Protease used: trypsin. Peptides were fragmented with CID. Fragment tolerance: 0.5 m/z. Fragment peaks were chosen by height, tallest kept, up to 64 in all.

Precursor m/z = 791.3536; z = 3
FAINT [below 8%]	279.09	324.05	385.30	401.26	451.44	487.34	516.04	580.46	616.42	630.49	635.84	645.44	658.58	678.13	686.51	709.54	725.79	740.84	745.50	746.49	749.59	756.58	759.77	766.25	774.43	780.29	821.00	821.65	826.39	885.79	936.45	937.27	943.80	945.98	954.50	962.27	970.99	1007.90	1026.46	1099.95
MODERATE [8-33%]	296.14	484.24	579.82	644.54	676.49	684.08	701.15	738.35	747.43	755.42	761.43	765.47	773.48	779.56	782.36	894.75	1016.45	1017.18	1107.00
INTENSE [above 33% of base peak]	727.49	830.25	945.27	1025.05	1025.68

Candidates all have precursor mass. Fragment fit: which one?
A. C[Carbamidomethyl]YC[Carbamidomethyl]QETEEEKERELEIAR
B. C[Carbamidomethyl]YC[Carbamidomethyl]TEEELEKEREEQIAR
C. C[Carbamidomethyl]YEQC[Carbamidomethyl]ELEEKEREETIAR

Selected: B, C[Carbamidomethyl]YC[Carbamidomethyl]TEEELEKEREEQIAR. How many b and y ions does each candidate match? 12 for A, 19 for B and 8 for C.

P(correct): 99%
Peak identities:
| m/z | ion |
|---|---|
| 487.34 | y4 |
| 616.42 | y5 |
| 745.50 | y6 |
| 579.82 | y9++ |
| 644.54 | y10++ |
| 701.15 | y11++ |
| 765.47 | y12++ |
| 830.25 | y13++ |
| 894.75 | y14++ |
| 945.27 | y15++ |
| 1025.05 | y16++ |
| 684.08 | y16+++ |
| 1107.00 | y17++ |
| 738.35 | y17+++ |
| 324.05 | b2 |
| 484.24 | b3 |
| 296.14 | a2 |